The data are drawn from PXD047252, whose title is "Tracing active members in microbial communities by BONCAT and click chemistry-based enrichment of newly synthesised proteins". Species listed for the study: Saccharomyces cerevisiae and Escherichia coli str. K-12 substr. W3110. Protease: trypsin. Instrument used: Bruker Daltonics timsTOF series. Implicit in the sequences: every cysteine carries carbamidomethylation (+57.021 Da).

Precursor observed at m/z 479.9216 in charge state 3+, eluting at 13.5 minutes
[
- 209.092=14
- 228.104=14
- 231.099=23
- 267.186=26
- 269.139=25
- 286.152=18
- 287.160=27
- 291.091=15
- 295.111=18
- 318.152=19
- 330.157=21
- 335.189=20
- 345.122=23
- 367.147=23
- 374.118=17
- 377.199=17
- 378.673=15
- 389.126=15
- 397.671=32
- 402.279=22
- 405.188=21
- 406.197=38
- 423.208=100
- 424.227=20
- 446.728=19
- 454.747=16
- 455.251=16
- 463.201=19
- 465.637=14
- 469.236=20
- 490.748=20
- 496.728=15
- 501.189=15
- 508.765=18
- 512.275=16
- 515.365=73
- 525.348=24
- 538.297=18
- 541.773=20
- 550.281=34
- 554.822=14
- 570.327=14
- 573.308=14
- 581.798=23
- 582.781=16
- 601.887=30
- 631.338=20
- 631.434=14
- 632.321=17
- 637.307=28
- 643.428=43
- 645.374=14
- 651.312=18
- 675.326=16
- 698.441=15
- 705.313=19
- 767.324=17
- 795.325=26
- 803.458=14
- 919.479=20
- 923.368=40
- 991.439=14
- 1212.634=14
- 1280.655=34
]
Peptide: ERHPDCQIVKR - high
Mods: only the fixed ones
Chemical formula: C59H100N22O18S
Precursor error: +8.5 ppm
Bonds covered: 7 of 10
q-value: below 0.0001
Protein: Large ribosomal subunit protein bL36B (ykgO, Q2EEQ2)
Location: 12-22
Taxon: Escherichia coli
Fragment annotation: 402.279 y3, 515.365 y4, 643.428 y5, 803.458 y6, 286.152 b2, 423.208 b3, 318.152 b5^2+, 795.325 b6, 923.368 b7, 632.321 b10^2+, 767.324 a6